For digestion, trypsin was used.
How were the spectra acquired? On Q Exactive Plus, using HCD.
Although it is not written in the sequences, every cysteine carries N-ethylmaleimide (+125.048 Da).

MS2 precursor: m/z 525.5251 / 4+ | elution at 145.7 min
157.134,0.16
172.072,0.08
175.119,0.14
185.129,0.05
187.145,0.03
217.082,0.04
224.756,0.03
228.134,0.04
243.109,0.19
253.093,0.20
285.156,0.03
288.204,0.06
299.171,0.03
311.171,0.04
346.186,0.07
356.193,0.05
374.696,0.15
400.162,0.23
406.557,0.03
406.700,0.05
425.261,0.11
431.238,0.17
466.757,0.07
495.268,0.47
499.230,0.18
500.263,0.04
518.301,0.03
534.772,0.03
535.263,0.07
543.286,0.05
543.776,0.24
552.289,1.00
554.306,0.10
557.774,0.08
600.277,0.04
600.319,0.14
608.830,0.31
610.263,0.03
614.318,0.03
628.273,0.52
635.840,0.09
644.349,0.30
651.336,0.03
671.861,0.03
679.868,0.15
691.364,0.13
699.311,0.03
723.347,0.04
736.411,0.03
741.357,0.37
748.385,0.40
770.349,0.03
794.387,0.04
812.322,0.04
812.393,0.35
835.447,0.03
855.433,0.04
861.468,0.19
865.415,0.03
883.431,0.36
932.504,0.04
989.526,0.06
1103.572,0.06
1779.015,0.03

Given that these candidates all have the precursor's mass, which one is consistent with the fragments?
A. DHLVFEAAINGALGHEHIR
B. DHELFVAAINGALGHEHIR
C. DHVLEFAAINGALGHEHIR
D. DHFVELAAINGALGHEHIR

Answer D: DHFVELAAINGALGHEHIR. How many b and y ions match? 24 for A, 24 for B, 24 for C and 28 for D.

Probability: 99%
Ion assignments:
157.134,int LA-CO
172.072,int NG
175.119,y1
185.129,int LA
228.134,int IN
243.109,int NGA
253.093,b2
285.156,int ING
288.204,y2
299.171,int AIN
346.186,y5++
356.193,int AING
374.696,y6++
400.162,b3
406.700,b7++
425.261,y3
431.238,y7++
466.757,y8++
495.268,y9++
499.230,b4
543.286,y10-H2O++
543.776,y10-NH3++
552.289,y10++
554.306,y4
600.277,a5
600.319,y11-NH3++
608.830,y11++
610.263,b5-H2O
628.273,b5
635.840,y12-NH3++
644.349,y12++
679.868,y13++
691.364,y5
723.347,b6-H2O
736.411,y14++
741.357,b6
748.385,y6
794.387,b7-H2O
812.393,b7
855.433,a8
861.468,y7
865.415,b8-H2O
883.431,b8
932.504,y8
989.526,y9
1103.572,y10